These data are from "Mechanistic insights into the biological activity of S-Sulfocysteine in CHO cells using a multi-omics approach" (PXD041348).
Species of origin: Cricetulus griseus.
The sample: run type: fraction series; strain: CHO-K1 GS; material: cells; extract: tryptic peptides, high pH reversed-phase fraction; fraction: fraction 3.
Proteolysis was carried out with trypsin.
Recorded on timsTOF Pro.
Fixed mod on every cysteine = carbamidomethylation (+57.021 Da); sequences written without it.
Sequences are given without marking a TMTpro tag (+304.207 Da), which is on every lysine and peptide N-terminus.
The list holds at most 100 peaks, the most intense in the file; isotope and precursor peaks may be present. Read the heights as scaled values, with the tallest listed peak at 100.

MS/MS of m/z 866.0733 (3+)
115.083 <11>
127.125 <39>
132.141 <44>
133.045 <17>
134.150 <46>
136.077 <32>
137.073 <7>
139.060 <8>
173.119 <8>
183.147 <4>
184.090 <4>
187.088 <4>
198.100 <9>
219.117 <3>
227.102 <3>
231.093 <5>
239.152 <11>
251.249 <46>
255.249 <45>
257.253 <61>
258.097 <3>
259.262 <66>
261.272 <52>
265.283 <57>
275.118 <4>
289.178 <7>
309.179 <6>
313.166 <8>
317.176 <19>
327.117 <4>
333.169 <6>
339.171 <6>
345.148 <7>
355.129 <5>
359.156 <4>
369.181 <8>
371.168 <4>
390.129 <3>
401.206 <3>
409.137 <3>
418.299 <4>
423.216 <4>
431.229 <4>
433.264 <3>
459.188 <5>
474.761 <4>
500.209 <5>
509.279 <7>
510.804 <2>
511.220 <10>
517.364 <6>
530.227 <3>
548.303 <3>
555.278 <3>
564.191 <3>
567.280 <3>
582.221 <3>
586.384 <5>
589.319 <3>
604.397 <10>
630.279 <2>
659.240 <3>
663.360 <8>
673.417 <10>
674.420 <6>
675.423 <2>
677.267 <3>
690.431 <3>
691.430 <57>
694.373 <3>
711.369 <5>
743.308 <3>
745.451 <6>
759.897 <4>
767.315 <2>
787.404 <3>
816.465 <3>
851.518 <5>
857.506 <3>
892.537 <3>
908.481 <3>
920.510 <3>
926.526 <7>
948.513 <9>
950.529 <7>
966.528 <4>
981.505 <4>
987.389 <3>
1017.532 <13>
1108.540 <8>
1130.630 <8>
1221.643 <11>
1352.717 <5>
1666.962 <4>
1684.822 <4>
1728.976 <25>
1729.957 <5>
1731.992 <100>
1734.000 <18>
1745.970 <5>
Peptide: LVSSPCCIVTSTYGWTANM(ox)E - 99%
Modifications: oxidation on M19 | Formula: C105[13C]7H175N25[15N]2O37S3 | Calculated mass: 2595.1980 Da | Share of listed intensity explained: 26% | Bond coverage: 10 of 19 | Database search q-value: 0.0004 | Measured neutral mass: 2595.198 Da | Stretches of unproven order: P5-C6, V9-T12, Y13-G14, W15-A17, N18-E20
Labelled peaks:
m/z 127.125: reporter
m/z 132.141: reporter
m/z 134.150: reporter
m/z 136.077: imm Y
m/z 409.137: y3+
m/z 418.299: b1+
m/z 517.364: b2+
m/z 564.191: y5-NH3+
m/z 586.384: b3-H2O+
m/z 604.397: b3+
m/z 673.417: b4-H2O+
m/z 674.420: b4-H2O+ isotope
m/z 675.423: b4-H2O+ 2nd isotope
m/z 691.430: b4+
m/z 767.315: y6+
m/z 948.513: b6+
m/z 987.389: y8+
m/z 1108.540: b7+
m/z 1221.643: b8+